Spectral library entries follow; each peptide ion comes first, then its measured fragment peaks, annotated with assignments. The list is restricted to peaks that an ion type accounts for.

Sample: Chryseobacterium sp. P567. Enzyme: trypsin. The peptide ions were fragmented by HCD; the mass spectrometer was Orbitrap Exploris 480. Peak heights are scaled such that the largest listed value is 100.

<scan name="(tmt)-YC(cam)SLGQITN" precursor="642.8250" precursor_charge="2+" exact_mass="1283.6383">
<mz>1051.542 1023.547 938.458 910.463 810.400 753.379 735.369 725.385 640.295 622.285 612.301 553.264 525.269 393.233 365.238 347.193 329.182 299.171 234.108 230.170 217.082 216.098 215.139 197.128 187.144 186.087 136.075 133.060</mz>
<int>8 5 100 32 45 41 4 14 51 11 7 12 3 10 2 2 2 3 40 12 19 6 11 5 6 14 3 40</int>
<ion>"b7" "a7" "b6" "a6" "b5" "b4" "b4-H2O" "a4" "b3" "b3-H2O" "a3" "b2" "a2" "b1" "a1" "y3" "y3-H2O" "internal-LGQ" "y2" "intact tag" "y2-NH3" "y2-H2O" "internal-IT" "internal-IT-H2O" "internal-IT-CO" "internal-GQ" "imm(Y)" "y1"</ion>
</scan>
How sure: 99%

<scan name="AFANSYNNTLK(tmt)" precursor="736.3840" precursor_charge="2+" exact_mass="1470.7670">
<mz>1253.668 1236.642 1182.631 1165.606 1068.588 1051.563 1050.573 981.555 964.529 818.492 801.465 800.482 704.450 687.423 686.439 590.407 572.397 491.225 489.360 473.213 404.192 376.276 365.146 347.135 333.156 290.150 278.113 273.119 255.109 251.103 230.170 229.093 223.108 219.113 191.118 186.087 158.092 136.076 120.081</mz>
<int>7 5 9 7 28 7 4 38 10 74 26 6 52 17 7 55 7 5 68 4 3 100 6 6 6 16 3 15 10 4 40 4 7 63 65 14 4 17 51</int>
<ion>"y9" "y9-NH3" "y8" "y8-NH3" "y7" "y7-NH3" "y7-H2O" "y6" "y6-NH3" "y5" "y5-NH3" "y5-H2O" "y4" "y4-NH3" "y4-H2O" "y3" "y3-H2O" "b5" "y2" "b5-H2O" "b4" "y1" "internal-NSY" "internal-NSY-H2O" "internal-FAN" "b3" "internal-YN" "internal-ANS" "internal-ANS-H2O" "internal-SY" "intact tag" "internal-NN" "internal-SY-CO" "b2" "a2" "internal-AN" "internal-AN-CO" "imm(Y)" "imm(F)"</ion>
</scan>
How sure: 90%

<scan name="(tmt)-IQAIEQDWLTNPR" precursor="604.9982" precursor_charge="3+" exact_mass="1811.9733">
<mz>1158.552 1141.541 1140.542 1029.503 1027.561 1012.485 1010.539 912.534 901.451 786.423 784.475 756.480 655.434 627.439 600.346 582.336 542.350 514.355 506.254 487.262 471.313 469.252 443.318 386.215 385.203 373.135 369.188 355.125 343.254 315.259 302.114 274.119 272.172 258.108 255.145 244.093 240.098 230.170 216.097 215.139 175.119 159.092 158.092</mz>
<int>7 3 2 9 35 6 3 5 22 36 26 3 50 8 53 2 100 15 2 60 45 2 3 14 3 2 9 8 14 6 5 6 29 2 27 7 15 9 3 3 8 69 3</int>
<ion>"y9" "y9-H2O iso1" "y9-H2O" "y8" "b7" "y8-NH3" "b7-NH3" "b6" "y7" "y6" "b5" "a5" "b4" "a4" "y5" "y5-H2O" "b3" "a3" "y8-H2O++" "y4" "b2" "y4-H2O" "a2" "y3" "y6-NH3++" "internal-EQD" "y3-NH3" "internal-EQD-H2O" "b1" "a1" "internal-DW" "internal-DW-CO" "y2" "internal-EQ" "y2-NH3" "internal-QD" "internal-EQ-H2O" "intact tag" "internal-TN" "internal-LT" "y1" "imm(W)" "y1-NH3"</ion>
</scan>
How sure: 99%

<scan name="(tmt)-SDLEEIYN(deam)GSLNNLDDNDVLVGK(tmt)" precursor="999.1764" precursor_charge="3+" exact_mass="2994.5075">
<mz>1679.798 1565.751 1544.808 1451.711 1433.700 1430.768 1338.626 1320.621 1316.725 1310.627 1251.594 1203.641 1194.571 1186.620 1088.613 1079.545 1061.535 1051.550 973.586 916.481 898.469 888.492 859.544 803.397 775.403 744.517 674.355 646.361 645.449 545.313 532.365 460.131 433.297 432.229 423.151 376.276 345.104 342.177 336.119 329.145 317.202 260.087 242.077 230.170 230.077 229.093 228.134 200.139 136.076</mz>
<int>2 4 2 5 3 2 9 6 4 2 9 18 14 2 8 40 3 5 7 70 4 8 9 67 8 18 20 2 62 8 61 6 100 12 2 13 5 4 2 2 2 3 3 12 4 6 4 2 15</int>
<ion>"b13" "b12" "y12" "b11" "b11-H2O" "y11" "b10" "b10-H2O" "y10" "a10" "b9" "y9" "b8" "y9-NH3" "y8" "b7" "b7-H2O" "a7" "y7" "b6" "b6-H2O" "a6" "y6" "b5" "a5" "y5" "b4" "a4" "y4" "b3" "y3" "internal-DDND" "y2" "b2" "internal-YN(deam)GS" "y1" "internal-DDN" "internal-LNN" "internal-YN(deam)G" "internal-NDV" "b1" "internal-N(deam)GS" "internal-N(deam)GS-H2O" "intact tag" "internal-DN" "internal-NN" "internal-LN" "internal-LN-CO" "imm(Y)"</ion>
</scan>
How sure: 99%

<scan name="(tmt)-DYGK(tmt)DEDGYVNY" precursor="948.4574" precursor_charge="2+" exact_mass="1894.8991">
<mz>1600.793 1551.702 1501.716 1473.724 1338.652 1281.638 1037.564 939.946 939.452 857.919 849.403 800.898 751.363 742.359 693.377 669.832 641.321 632.317 583.808 508.260 480.266 345.197 296.124 279.098 230.170 214.118 182.081 136.075</mz>
<int>2 4 6 7 4 7 6 9 5 31 3 33 73 3 2 32 100 3 8 5 3 21 8 7 24 5 3 6</int>
<ion>"b10" "y11" "b9" "a9" "b8" "b7" "b5" "prec-NH3++" "prec-H2O++" "b11++" "b11-NH3++" "b10++" "b9++" "b9-H2O++" "internal-YGK(tmt)D" "b8++" "b7++" "b7-H2O++" "b6++" "b2" "a2" "b1" "y2" "y2-NH3" "intact tag" "internal-VN" "y1" "imm(Y)"</ion>
</scan>
How sure: 99%